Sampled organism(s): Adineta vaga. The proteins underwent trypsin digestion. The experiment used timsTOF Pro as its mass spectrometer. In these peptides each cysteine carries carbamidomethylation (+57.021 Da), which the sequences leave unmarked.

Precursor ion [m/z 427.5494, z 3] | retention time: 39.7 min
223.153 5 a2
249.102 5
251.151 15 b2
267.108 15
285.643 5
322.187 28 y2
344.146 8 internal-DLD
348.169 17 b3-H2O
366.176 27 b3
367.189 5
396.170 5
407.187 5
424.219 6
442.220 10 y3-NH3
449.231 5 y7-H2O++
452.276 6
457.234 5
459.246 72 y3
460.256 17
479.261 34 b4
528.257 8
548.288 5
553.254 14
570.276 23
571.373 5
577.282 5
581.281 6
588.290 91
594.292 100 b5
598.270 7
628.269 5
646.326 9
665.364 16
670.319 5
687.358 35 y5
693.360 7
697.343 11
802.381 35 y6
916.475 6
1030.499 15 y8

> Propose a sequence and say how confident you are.
HLDLDLDHFR (99%)

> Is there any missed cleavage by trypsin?
Missed sites: 0.

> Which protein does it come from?
6-pyruvoyltetrahydropterin synthase (XAT740_LOCUS34367, A0A815LF09, Adineta ricciae), residues 157 to 166 (not unique: other genes encoding it, 3).